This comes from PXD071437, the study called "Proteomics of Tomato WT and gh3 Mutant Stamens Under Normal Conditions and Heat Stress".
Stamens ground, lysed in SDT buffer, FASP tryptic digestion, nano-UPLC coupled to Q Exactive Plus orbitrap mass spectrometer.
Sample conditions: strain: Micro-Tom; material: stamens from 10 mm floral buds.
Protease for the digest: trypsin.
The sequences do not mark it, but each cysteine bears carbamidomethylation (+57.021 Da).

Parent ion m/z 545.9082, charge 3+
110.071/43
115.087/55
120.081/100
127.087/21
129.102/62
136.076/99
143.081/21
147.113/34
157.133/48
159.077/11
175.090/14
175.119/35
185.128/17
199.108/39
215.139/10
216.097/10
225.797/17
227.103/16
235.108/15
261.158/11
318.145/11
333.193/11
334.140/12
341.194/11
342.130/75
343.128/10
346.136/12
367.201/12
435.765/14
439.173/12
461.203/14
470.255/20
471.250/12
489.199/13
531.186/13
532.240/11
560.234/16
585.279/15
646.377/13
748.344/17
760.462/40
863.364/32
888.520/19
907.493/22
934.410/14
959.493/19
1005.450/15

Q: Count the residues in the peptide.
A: 14 amino acid residues.

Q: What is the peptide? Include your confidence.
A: AAPEDFAADYDHWK 99%

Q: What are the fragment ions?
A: {"147.113": "y1", "333.193": "y2", "470.255": "y3", "585.279": "y4", "748.344": "y5", "863.364": "y6", "934.410": "y7", "1005.450": "y8", "143.081": "b2", "129.102": "y1-H2O", "115.087": "a2", "199.108": "int PE-CO", "227.103": "int PE", "334.140": "int DFA", "342.130": "int PED", "439.173": "int DHW", "489.199": "int PEDF", "531.186": "int DYDH", "560.234": "int PEDFA", "110.071": "imm H", "120.081": "imm F", "136.076": "imm Y"}

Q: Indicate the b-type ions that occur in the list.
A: b2.

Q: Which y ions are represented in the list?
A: y1, y2, y3, y4, y5, y6, y7 and y8.

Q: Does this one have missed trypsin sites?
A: Missed sites: 0.

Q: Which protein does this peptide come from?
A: Methyltransferase (LOC101252680, A0A3Q7G6U9), residues 585 to 598.